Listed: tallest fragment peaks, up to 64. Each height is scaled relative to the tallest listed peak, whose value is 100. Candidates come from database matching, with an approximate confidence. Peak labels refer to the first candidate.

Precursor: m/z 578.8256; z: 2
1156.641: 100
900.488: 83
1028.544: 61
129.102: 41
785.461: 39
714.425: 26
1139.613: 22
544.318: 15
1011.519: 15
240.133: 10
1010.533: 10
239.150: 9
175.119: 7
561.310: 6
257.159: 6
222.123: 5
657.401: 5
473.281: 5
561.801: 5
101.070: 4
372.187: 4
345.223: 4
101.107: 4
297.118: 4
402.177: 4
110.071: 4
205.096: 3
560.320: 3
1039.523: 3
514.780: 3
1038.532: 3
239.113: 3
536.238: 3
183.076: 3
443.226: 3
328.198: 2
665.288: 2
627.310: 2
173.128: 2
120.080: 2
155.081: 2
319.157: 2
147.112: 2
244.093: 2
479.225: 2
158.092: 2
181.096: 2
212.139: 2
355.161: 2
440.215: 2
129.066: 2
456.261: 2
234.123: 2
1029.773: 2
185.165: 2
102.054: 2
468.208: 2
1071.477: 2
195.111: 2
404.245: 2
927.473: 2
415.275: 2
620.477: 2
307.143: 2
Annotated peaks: y1 +R (175.119), y3 +GL (345.223), y4 +Q (473.281), y5 +A (544.318), y6 +L (657.401), y7 +G (714.425), y8 +A (785.461), y9 +D (900.488), y10 +Q (1028.544), y10++ (514.780), b2 +KQ (257.159), b3 +D (372.187), b4 +A (443.226), y1-NH3 (158.092), y3-NH3 (328.198), y4-NH3 (456.261), y10-H2O (1010.533), y10-NH3 (1011.519), b2-H2O (239.150), b2-NH3 (240.133), b3-NH3 (355.161), a1 (101.107), p (1156.641), internal AG (129.066), internal QD (244.093), Q immonium (101.070)
Ranked matches: {"KQDAGLAQGLR": "99%"}
Modifications: none | Molecular formula: C48H85N17O16 | Calculated monoisotopic mass: 1155.6360 Da | Precursor mass error: +0.5 ppm | Intensity explained: 73% | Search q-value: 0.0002 | Precursor neutral mass: 1155.637 Da | Residues whose order the peaks leave open: G9-L10

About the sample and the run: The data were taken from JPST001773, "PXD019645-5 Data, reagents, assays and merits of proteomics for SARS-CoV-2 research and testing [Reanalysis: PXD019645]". The digest was prepared with trypsin. These spectra were measured on Orbitrap Fusion Lumos.